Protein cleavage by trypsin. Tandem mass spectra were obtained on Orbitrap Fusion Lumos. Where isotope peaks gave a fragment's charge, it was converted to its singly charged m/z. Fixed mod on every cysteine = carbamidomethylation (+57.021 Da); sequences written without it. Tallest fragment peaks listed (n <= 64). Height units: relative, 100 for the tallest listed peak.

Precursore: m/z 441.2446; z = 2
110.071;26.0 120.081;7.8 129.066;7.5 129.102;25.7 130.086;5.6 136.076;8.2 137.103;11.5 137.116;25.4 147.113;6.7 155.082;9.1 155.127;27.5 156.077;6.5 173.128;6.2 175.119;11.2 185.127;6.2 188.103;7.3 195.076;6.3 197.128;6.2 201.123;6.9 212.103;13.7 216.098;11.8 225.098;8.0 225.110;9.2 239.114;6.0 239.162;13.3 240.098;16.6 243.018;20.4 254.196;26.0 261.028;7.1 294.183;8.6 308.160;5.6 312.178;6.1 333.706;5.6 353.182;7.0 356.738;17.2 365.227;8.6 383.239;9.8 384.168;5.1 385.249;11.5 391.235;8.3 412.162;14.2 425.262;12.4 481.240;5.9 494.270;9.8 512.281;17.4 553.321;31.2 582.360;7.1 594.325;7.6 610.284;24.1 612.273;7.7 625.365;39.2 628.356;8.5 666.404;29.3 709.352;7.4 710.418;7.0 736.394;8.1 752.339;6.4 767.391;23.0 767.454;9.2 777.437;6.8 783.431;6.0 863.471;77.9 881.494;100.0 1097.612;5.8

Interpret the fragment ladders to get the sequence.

Given a precursor m/z of 441.2446 and a charge of 2+, the neutral mass equals 880.475 Da.

y ladder as read from the C-terminus, with water plus a proton (19.018) as the base:
y1 155.127: +136.109 = K(+8.01)
y2 254.196: +99.069 = V
y3 383.239: +129.043 = E
y4 512.281: +129.042 = E
y5 625.365: +113.084 = L/I
From the last y ion to the whole peptide (MH+): 256.12 = possibly Q + Q

Together the steps give [256.12]LEEVK(+8.01), with each open stretch written as its mass. Each L may be isoleucine.

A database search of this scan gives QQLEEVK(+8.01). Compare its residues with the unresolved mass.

Gap 256.12 -> QQ (256.117)
Its calculated mass is 880.475 Da, and the precursor gives 880.475.

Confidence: 0.99
Marked peaks: y1-H2O+ at 137.116, y1+ at 155.127, b2-H2O+ at 239.114, b2-NH3+ at 240.098, y2+ at 254.196, b3-NH3+ at 353.182, y3-H2O+ at 365.227, y3+ at 383.239, b4-H2O+ at 481.240, y4-H2O+ at 494.270, y4+ at 512.281, b5-H2O+ at 610.284, y5+ at 625.365, b6-H2O+ at 709.352, y6-NH3+ at 736.394